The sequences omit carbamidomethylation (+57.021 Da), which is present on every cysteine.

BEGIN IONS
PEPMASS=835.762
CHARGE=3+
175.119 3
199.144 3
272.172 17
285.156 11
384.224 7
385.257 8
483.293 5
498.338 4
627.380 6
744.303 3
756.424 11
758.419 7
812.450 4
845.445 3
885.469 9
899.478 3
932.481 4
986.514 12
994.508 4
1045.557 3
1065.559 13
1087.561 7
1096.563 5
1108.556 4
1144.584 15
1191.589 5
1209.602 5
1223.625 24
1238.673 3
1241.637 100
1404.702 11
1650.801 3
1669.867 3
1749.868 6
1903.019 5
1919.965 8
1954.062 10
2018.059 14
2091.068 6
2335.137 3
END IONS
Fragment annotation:
mz,ion
175.12,y1
272.17,y2
385.26,y3
498.34,y4
627.38,y5
756.42,y6
885.47,y7
986.51,y8
1087.56,y9
1144.58,y10
1241.64,y11
1404.70,y12
285.16,b3
384.22,b4
483.29,b5
812.45,b8
899.48,b9
1749.87,b17
1223.63,y11-H2O
199.14,internal-VV
Leading candidate: VGQVVSLESTTYPGTTEEELLPR
ID confidence: confident, 99%
Modified residues: none
Elemental formula: C109H177N27O40
Calculated monoisotopic mass: 2504.2646 Da
Share of listed intensity explained: 71%
Bond coverage: 17 of 22
Source protein: UDP-N-acetyl-D-glucosamine 6-dehydrogenase (wbpA, G3XD94)
Protein's organism: Pseudomonas aeruginosa
Order taken from the database: V1-Q3, S6-E8

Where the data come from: Sample species: Pseudomonas aeruginosa BWHPSA046. Lysate (1 mg/mL) incubated with CyC32yne 200 µM or DMSO overnight; click reaction with desthiobiotin-PEG3-azide; acetone precipitation; streptavidin enrichment; in-gel trypsin digestion; nanoLC-MS/MS on Q Exactive Plus (HCD). Recorded for this sample: strain: PAO1; material: total cell lysate; extract: streptavidin enrichment of desthiobiotin-clicked proteins. Digestion enzyme: trypsin. The peptides were measured on Q Exactive Plus. Peaks come from MaxQuant's processed lists, in which most multiply charged fragments are given as 1+.